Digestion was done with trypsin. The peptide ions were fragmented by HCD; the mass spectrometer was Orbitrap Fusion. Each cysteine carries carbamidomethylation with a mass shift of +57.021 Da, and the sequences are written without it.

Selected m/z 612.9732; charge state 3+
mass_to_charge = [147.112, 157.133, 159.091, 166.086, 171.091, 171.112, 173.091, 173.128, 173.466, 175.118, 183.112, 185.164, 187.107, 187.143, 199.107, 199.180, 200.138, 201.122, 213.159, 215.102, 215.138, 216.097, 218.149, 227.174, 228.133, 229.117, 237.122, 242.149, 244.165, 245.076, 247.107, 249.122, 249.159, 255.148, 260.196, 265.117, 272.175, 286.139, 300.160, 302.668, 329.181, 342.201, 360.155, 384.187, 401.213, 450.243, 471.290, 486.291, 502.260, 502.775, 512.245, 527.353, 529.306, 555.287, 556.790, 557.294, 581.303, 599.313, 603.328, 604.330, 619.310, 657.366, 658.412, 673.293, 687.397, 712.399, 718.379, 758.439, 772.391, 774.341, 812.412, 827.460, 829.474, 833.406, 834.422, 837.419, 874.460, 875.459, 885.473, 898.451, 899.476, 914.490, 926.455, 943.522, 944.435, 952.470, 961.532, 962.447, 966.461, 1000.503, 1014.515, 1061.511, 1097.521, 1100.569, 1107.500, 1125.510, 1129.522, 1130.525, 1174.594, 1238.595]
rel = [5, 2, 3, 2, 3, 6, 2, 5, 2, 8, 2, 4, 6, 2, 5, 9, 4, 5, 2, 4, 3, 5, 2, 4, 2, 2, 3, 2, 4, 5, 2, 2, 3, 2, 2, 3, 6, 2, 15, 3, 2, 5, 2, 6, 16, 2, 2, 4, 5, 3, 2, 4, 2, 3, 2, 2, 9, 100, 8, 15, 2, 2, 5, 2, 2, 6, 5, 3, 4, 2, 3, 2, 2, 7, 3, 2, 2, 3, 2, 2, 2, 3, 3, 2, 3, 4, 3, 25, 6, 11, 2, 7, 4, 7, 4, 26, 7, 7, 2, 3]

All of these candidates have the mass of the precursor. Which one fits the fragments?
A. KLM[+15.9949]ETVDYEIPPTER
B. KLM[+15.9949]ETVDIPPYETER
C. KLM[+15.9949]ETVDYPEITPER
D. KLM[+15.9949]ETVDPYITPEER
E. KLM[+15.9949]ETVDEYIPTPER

The answer is E.

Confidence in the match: secure
Annotated peaks:
mz,ion
175.118,y1+
401.213,y3+
502.260,y4+
599.313,y5+
300.160,y5++
712.399,y6+
875.459,y7+
619.310,b5+
718.379,b6+
833.406,b7+
962.447,b8+
1125.510,b9+
1238.595,b10+
384.187,y3-NH3+
581.303,y5-H2O+
898.451,b8-CH4SO+
944.435,b8-H2O+
1061.511,b9-CH4SO+
1107.500,b9-H2O+
1174.594,b10-CH4SO+
1097.521,a9+
171.112,int. PT-CO
173.128,int. TV-CO
183.112,int. TV-H2O
187.107,int. VD-CO
199.107,int. PT
201.122,int. TV
215.102,int. VD
245.076,int. DE